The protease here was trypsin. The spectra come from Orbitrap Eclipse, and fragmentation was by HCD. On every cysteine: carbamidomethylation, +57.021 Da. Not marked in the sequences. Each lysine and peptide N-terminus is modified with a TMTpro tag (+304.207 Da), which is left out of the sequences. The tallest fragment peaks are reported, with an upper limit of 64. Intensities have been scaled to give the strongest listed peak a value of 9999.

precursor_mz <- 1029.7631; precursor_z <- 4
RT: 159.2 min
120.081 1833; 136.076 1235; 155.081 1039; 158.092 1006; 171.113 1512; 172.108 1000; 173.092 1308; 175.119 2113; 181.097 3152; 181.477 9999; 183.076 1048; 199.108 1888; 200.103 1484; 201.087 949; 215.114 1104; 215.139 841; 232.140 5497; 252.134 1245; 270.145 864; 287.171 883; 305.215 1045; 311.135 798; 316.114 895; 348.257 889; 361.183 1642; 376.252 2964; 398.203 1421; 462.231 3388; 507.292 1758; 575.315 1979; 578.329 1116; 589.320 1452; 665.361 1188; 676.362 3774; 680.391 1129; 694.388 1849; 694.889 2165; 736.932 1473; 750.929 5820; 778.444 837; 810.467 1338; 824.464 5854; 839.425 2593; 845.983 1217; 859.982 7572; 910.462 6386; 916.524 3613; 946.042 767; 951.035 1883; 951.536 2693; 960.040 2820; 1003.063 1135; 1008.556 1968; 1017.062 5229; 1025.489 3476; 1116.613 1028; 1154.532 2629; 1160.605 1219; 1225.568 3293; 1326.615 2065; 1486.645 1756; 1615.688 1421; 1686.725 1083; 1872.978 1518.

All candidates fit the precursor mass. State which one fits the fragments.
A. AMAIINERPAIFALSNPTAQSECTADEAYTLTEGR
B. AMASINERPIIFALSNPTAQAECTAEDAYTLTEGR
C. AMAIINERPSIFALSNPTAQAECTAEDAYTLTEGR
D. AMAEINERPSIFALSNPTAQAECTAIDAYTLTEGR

AMASINERPIIFALSNPTAQAECTAEDAYTLTEGR (B).

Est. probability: 99%
Explained peaks:
175.119 y1
232.140 y2
361.183 y3
181.097 y3(2+)
462.231 y4
575.315 y5
676.362 y6
839.425 y7
910.462 y8
1025.489 y9
1154.532 y10
1225.568 y11
1326.615 y12
1486.645 y13
1615.688 y14
1686.725 y15
376.252 b1
507.292 b2
578.329 b3
665.361 b4
778.444 b5
589.320 b8(2+)
694.388 b10(2+)
750.929 b11(2+)
824.464 b12(2+)
859.982 b13(2+)
916.524 b14(2+)
960.040 b15(2+)
1017.062 b16(2+)
158.092 y1-NH3
215.114 y2-NH3
1160.605 b8-NH3
951.035 b15-H2O(2+)
1008.556 b16-NH3(2+)
348.257 a1
155.081 int(TA-H2O)
171.113 int(PT-CO)
172.108 int(AQ-CO)
173.092 int(TA)
183.076 int(AE-H2O)
199.108 int(PT)
200.103 int(AQ)
201.087 int(AE)
215.139 int(TL)
252.134 int(PTA-H2O)
270.145 int(PTA)
316.114 int(AED)
398.203 int(PTAQ)
120.081 imm F
136.076 imm Y
305.215 whole tag
694.889 b10(2+) M+1
951.536 b15-H2O(2+) M+1